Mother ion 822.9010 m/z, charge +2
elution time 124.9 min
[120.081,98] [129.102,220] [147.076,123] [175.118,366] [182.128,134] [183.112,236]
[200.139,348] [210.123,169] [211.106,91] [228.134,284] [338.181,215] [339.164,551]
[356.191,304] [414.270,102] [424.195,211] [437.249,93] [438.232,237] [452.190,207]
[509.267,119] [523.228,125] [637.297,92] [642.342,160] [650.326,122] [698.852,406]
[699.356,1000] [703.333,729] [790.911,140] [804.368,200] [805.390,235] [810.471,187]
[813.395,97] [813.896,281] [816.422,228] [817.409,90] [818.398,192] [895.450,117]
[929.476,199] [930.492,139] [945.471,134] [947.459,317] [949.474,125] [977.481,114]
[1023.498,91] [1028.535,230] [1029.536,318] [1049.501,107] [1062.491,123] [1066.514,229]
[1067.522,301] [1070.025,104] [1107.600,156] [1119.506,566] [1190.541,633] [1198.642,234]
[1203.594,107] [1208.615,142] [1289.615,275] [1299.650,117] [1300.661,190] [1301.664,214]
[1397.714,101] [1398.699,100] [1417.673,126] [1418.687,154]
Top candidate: QVQVAGDMLPNSTER (confidence 0.99)
Elemental formula: C67H113N21O25S; Monoisotopic mass: 1643.7937 Da; Precursor error: -3.8 ppm; Precursor neutral mass: 1643.787 Da
Fragment annotation:
m/z 175.118: y1+
m/z 200.139: a2+
m/z 210.123: b2-H2O+
m/z 211.106: b2-NH3+
m/z 228.134: b2+
m/z 338.181: b3-H2O+
m/z 339.164: b3-NH3+
m/z 356.191: b3+
m/z 437.249: b4-H2O+
m/z 438.232: b4-NH3+
m/z 509.267: b5-NH3+
m/z 523.228: y9-NH3++
m/z 703.333: y6+
m/z 813.896: prec-H2O++
m/z 816.422: y7+
m/z 947.459: y8+
m/z 1062.491: y9+
m/z 1119.506: y10+
m/z 1190.541: y11+
m/z 1289.615: y12+
m/z 1417.673: y13+
m/z 1418.687: y13+ isotope

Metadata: The sample is from Homo sapiens. Experimental condition: strain: K562; treatment: none (nuclear proteome); extract: nuclear extract, FASP digest; method: label-free, SAX fractionation; fraction: SAX pH 11. Note that fragmentation was by HCD.